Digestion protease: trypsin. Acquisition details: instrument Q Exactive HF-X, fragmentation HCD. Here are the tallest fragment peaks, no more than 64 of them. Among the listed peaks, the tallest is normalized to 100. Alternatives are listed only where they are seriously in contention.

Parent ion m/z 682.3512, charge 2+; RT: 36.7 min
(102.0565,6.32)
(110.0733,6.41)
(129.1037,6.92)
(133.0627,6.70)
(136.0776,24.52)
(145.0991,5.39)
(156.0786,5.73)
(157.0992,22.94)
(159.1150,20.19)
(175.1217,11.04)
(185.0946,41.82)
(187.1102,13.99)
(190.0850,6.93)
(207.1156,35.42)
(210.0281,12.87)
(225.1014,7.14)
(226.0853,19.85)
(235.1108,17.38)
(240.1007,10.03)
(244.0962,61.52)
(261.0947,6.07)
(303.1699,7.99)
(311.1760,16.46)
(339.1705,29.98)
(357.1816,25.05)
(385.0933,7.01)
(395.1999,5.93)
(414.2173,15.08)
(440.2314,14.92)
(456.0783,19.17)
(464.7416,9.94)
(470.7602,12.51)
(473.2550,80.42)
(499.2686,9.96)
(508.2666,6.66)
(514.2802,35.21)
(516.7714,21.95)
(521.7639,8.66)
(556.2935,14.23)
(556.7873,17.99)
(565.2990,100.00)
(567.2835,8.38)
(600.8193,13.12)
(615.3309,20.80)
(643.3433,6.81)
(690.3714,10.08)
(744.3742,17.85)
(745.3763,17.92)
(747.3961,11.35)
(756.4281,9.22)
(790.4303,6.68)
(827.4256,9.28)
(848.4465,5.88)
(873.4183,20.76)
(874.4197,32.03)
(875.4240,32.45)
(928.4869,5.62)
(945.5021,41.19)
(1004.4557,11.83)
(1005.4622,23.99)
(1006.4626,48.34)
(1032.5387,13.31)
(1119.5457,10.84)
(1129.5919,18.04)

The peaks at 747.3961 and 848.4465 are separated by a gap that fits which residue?
Gap of 101.0504 observed, consistent with residue mass 101.0477 for threonine (T).

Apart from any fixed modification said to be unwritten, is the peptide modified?
None.

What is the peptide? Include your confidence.
YAPSPTGHLHIGN
Match confidence: very strong

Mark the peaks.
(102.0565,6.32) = unknown
(110.0733,6.41) = immonium H
(129.1037,6.92) = unknown
(133.0627,6.70) = y1
(136.0776,24.52) = immonium Y
(145.0991,5.39) = unknown
(156.0786,5.73) = unknown
(157.0992,22.94) = unknown
(159.1150,20.19) = unknown
(175.1217,11.04) = unknown
(185.0946,41.82) = unknown
(187.1102,13.99) = unknown
(190.0850,6.93) = y2
(207.1156,35.42) = a2
(210.0281,12.87) = unknown
(225.1014,7.14) = unknown
(226.0853,19.85) = unknown
(235.1108,17.38) = b2
(240.1007,10.03) = unknown
(244.0962,61.52) = unknown
(261.0947,6.07) = unknown
(303.1699,7.99) = y3
(311.1760,16.46) = unknown
(339.1705,29.98) = unknown
(357.1816,25.05) = unknown
(385.0933,7.01) = unknown
(395.1999,5.93) = unknown
(414.2173,15.08) = unknown
(440.2314,14.92) = y4
(456.0783,19.17) = unknown
(464.7416,9.94) = y9-NH3++
(470.7602,12.51) = unknown
(473.2550,80.42) = y9++
(499.2686,9.96) = unknown
(508.2666,6.66) = unknown
(514.2802,35.21) = unknown
(516.7714,21.95) = y10++
(521.7639,8.66) = unknown
(556.2935,14.23) = y11-H2O++
(556.7873,17.99) = y11-NH3++
(565.2990,100.00) = y11++
(567.2835,8.38) = unknown
(600.8193,13.12) = y12++
(615.3309,20.80) = unknown
(643.3433,6.81) = int(PTGHLH)
(690.3714,10.08) = y6
(744.3742,17.85) = unknown
(745.3763,17.92) = unknown
(747.3961,11.35) = y7
(756.4281,9.22) = unknown
(790.4303,6.68) = unknown
(827.4256,9.28) = unknown
(848.4465,5.88) = y8
(873.4183,20.76) = unknown
(874.4197,32.03) = unknown
(875.4240,32.45) = unknown
(928.4869,5.62) = unknown
(945.5021,41.19) = y9
(1004.4557,11.83) = unknown
(1005.4622,23.99) = unknown
(1006.4626,48.34) = unknown
(1032.5387,13.31) = y10
(1119.5457,10.84) = unknown
(1129.5919,18.04) = y11

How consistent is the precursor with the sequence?
We calculate m/z 682.3413, so the error is +14.5 ppm.

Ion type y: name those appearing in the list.
y1, y2, y3, y4, y6, y7, y8, y9, y10, y11 and y12.

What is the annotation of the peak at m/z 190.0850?
m/z 190.0850 is assigned as y2, that is, the last 2 residues (GN), charge 1+.